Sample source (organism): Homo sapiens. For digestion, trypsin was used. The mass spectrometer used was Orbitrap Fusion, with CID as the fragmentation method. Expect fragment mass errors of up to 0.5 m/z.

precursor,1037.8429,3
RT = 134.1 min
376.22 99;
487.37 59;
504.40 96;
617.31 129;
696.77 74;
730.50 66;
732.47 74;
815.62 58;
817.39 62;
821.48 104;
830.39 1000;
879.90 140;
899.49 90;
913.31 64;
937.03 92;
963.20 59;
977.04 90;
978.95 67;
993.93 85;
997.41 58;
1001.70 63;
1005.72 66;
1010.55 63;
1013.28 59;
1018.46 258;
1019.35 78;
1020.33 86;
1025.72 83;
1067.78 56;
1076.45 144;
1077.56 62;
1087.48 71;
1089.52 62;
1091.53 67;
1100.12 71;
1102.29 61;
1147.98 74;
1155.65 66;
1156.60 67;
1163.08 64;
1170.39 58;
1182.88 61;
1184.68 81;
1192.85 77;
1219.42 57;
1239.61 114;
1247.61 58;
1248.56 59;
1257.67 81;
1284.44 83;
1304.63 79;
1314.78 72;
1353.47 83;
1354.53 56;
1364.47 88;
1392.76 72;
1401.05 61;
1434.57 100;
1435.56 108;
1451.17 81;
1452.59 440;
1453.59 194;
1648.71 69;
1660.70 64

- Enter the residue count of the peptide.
  Length: 25 residues.

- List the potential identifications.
  LLNQEEGEYYNVPVADADNC[Carbamidomethyl]SLLQK[TMT6plex] (confidence 99%)

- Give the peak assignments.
  376.22	y1
504.40	y2
617.31	y3
696.77	y10++
730.50	y4
732.47	y11++
817.39	y5
821.48	y13-H2O++
830.39	y13++
879.90	y14++
913.31	b8
937.03	y15++
1018.46	y16++
1076.45	b9
1077.56	b9 iso1
1091.53	y7
1100.12	y17++
1147.98	b20++
1155.65	y18-H2O++
1239.61	b10
1257.67	y20++
1304.63	b23++
1353.47	b11
1354.53	b11 iso1
1392.76	y10
1435.56	b12-NH3
1452.59	b12
1453.59	b12 iso1
1648.71	b14

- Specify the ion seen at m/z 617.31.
  mz=617.31; ion=y3; description=the last 3 residues (LQK), charge 1+

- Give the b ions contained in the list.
  b8, b9, b10, b11, b12, b14, b20 and b23.

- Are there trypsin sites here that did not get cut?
  No missed sites.

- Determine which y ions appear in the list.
  y1, y2, y3, y4, y5, y7, y10, y11, y13, y14, y15, y16, y17 and y20.